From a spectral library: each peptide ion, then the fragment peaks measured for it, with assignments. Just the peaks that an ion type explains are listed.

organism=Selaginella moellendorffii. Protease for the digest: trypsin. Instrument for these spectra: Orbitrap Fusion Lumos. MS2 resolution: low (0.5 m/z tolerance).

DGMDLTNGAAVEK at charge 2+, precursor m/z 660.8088
<peaks>
* 419.39	0.12 [b4]
* 446.39	0.06 [y4]
* 532.37	0.12 [b5]
* 574.62	0.09 [y6]
* 615.51	0.05 [b6-H2O]
* 633.46	0.09 [b6]
* 652.12	1.00 [precursor-H2O++]
* 688.54	0.16 [y7]
* 689.60	0.04 [y7 iso1]
* 789.62	0.37 [y8]
* 790.66	0.14 [y8 iso1]
* 875.70	0.06 [b9]
* 876.72	0.04 [b9 iso1]
* 902.73	0.11 [y9]
* 903.60	0.04 [y9 iso1]
* 946.68	0.05 [b10]
* 1017.77	0.14 [y10]
* 1018.74	0.07 [y10 iso1]
* 1045.68	0.08 [b11]
* 1174.74	0.07 [b12]
</peaks>
Probability correct: 99%

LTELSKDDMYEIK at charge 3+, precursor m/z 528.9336
<peaks>
* 187.20	0.02 [a2]
* 215.32	0.04 [b2]
* 621.65	0.12 [y10++]
* 685.83	1.00 [y11++]
* 736.35	0.32 [y12++]
</peaks>
Probability correct: 99%

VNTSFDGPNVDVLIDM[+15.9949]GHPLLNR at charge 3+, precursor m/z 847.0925
<peaks>
* 549.41	0.03 [b5]
* 806.51	0.04 [y7]
* 814.47	0.09 [y22+++]
* 910.41	0.40 [y16++]
* 938.94	0.98 [y17++]
* 996.48	1.00 [y18++]
* 1068.56	0.03 [y9]
* 1146.45	0.04 [b11]
</peaks>
Probability correct: 99%